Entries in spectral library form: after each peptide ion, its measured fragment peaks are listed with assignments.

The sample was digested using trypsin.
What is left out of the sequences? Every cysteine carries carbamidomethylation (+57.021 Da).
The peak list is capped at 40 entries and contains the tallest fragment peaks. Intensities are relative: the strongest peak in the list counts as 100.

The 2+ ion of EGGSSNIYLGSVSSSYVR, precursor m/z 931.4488
120.081  5%
129.102  3%
136.075  11% = imm(Y)
175.119  17% = y1
181.060  7%
212.102  3%
215.138  8%
303.176  3%
313.113  11% = b4-H2O
382.134  4%
400.146  3% = b5-H2O
451.155  4%
479.150  3%
496.178  9%
497.160  10%
514.187  4% = b6-H2O
515.172  7% = b6-NH3
524.280  3% = y4
600.261  8%
611.315  4% = y5
627.271  32% = b7-H2O
628.261  13%
628.340  9%
645.282  11% = b7
698.346  18% = y6
699.340  4%
790.333  4% = b8-H2O
797.411  8% = y7
808.342  3% = b8
826.367  10%
868.512  3%
884.443  18% = y8
923.449  3% = y9-H2O
941.466  94% = y9
1054.550  60% = y10
1056.540  3%
1217.613  100% = y11
1330.690  14% = y12
1444.732  10% = y13
1531.767  3% = y14
Certainty: 99%